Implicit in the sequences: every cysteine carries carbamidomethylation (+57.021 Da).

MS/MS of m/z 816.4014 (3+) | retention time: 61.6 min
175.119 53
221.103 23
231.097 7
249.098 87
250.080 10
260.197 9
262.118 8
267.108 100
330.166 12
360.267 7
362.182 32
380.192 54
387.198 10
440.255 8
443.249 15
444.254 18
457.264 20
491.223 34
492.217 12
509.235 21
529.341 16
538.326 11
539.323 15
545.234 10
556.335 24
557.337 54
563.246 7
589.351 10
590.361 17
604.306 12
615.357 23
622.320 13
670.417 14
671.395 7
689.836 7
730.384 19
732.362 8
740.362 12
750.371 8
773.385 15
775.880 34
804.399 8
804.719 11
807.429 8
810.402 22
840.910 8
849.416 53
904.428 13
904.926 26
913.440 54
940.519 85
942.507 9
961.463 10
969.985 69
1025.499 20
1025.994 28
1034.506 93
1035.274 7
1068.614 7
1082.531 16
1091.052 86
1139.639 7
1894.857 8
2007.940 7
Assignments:
175.119: y1
387.198: y3
671.395: y5
689.836: y11++
740.362: y12++
775.880: y13++
849.416: y14++
913.440: y15++
969.985: y16++
1034.506: y17++
1091.052: y18++
773.385: y19+++
267.108: b2
380.192: b3
509.235: b4
622.320: b5
750.371: b6
904.926: y15-NH3++
961.463: y16-NH3++
1025.499: y17-H2O++
1025.994: y17-NH3++
1082.531: y18-NH3++
249.098: b2-H2O
362.182: b3-H2O
491.223: b4-H2O
604.306: b5-H2O
732.362: b6-H2O
810.402: parent-H2O+++
231.097: internal TE
Sequences that fit:
1. EHIELQFATYNTEAEKRPDR, probability 99%
Calculated monoisotopic mass: 2446.1877 Da
Cleavages seen: 12 of 19
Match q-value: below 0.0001
Source protein: NAD-disulfide oxidoreductase (BATR1942_13880, A0ABM5M0M1)
Residues: 139-158
Taxon: Bacillus atrophaeus

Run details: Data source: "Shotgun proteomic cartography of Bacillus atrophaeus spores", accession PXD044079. In terms of species, the sample is from Bacillus atrophaeus ATCC 9372. Protease used: trypsin. Source instrument: Q Exactive HF.